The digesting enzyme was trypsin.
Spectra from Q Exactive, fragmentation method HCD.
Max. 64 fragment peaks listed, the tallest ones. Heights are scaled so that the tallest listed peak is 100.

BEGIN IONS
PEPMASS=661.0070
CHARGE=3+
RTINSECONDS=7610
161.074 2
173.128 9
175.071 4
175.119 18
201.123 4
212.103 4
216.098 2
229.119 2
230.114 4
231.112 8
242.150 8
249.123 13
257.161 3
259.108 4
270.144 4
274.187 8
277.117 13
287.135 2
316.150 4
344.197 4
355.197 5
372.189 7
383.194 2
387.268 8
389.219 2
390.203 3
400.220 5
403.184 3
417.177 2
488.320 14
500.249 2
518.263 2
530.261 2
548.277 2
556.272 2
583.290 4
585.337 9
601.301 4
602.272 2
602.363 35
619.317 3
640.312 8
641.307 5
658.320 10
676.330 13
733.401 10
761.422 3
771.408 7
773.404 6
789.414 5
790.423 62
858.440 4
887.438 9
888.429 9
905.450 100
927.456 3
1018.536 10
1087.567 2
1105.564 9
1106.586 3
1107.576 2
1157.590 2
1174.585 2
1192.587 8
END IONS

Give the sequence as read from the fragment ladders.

Precursor: m/z 661.0070; charge: 3+; neutral mass: 1979.999 Da.

The y ions, taken from the C-terminus, build up from water plus a proton (19.018):
y1 175.119: +156.101 = R
y2 274.187: +99.068 = V
y3 387.268: +113.081 = L/I
y4 488.320: +101.052 = T
y5 602.363: +114.043 = N
y6 733.401: +131.038 = M
y7 790.423: +57.022 = G
y8 905.450: +115.027 = D
y9 1018.536: +113.086 = L/I
y10 1105.564: +87.028 = S
y11 1192.587: +87.023 = S
What is left from the last y ion to MH+: 788.42 = an unread stretch

b ions, from the N-terminus, starting at a proton (1.007):
b2 277.117: +276.110 = a gap that fits E + F (order open)
b3 390.203: +113.086 = L/I
b4 518.263: +128.060 = Q
b6 676.330: +158.067 = a gap that fits A + S, or G + T (order open)
b7 789.414: +113.084 = L/I

The steps fix {276.110}LQ{158.067}LSSLDGMNTLVR, where a mass stands for residues that they leave open. Each L may be isoleucine.

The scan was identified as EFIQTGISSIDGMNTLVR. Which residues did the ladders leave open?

EF weighs 276.111, for the gap of 276.110.
TG weighs 158.069, for the gap of 158.067.
Calculated mass 1979.999 Da; observed 1979.999 Da.

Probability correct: 99%
Matched peaks:
* 175.119 = y1
* 274.187 = y2
* 387.268 = y3
* 488.320 = y4
* 602.363 = y5
* 733.401 = y6
* 790.423 = y7
* 905.450 = y8
* 1018.536 = y9
* 1105.564 = y10
* 1192.587 = y11
* 277.117 = b2
* 390.203 = b3
* 518.263 = b4
* 676.330 = b6
* 789.414 = b7
* 257.161 = y2-NH3
* 585.337 = y5-NH3
* 773.404 = y7-NH3
* 887.438 = y8-H2O
* 888.429 = y8-NH3
* 1087.567 = y10-H2O
* 259.108 = b2-H2O
* 372.189 = b3-H2O
* 500.249 = b4-H2O
* 601.301 = b5-H2O
* 658.320 = b6-H2O
* 771.408 = b7-H2O
* 858.440 = b8-H2O
* 249.123 = a2
* 761.422 = a7
* 173.128 = int. IS-CO
* 175.071 = int. SS
* 201.123 = int. IS
* 212.103 = int. QT-H2O
* 216.098 = int. NT
* 229.119 = int. ID
* 230.114 = int. QT
* 242.150 = int. IQ
* 287.135 = int. QTG
* 316.150 = int. SID
* 389.219 = int. FIQ
* 400.220 = int. IQTG
* 403.184 = int. SSID
* 417.177 = int. IDGM